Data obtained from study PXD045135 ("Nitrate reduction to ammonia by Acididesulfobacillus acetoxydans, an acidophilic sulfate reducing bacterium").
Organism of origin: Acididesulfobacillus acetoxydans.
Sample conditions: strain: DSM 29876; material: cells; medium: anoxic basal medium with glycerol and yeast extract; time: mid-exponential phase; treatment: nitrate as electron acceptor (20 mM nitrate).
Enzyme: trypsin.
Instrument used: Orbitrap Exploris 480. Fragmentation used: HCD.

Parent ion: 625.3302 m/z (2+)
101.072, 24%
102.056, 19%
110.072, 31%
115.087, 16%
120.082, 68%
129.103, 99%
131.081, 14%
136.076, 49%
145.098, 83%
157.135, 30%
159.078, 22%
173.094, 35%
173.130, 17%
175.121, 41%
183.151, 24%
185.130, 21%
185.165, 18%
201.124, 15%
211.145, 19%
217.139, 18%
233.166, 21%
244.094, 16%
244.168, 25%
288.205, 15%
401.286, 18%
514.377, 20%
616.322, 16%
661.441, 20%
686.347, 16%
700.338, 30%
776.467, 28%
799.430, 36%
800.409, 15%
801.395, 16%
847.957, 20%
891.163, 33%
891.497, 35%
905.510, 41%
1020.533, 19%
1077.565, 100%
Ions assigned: 175.121 y1, 288.205 y2, 401.286 y3, 514.377 y4, 661.441 y5, 776.467 y6, 905.510 y7, 1020.533 y8, 1077.565 y9, 173.094 b2, 145.098 a2, 616.322 precursor-H2O(2+), 244.094 int AGD, 102.056 immonium E, 120.082 immonium F
Hits:
* TAGDEDFILIR (confidence 99%)
Elemental formula: C55H88N14O19; Error: +8.7 ppm; Matched intensity: 45%; Cleavages seen: 9 of 10; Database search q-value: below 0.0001; Protein: Superfamilies 1 and 2 helicase C-terminal domain protein (DEACI_2615, A0A8S0XY09); Protein positions: 411-421; Organism: Acididesulfobacillus acetoxydans; Neutral mass: 1248.646 Da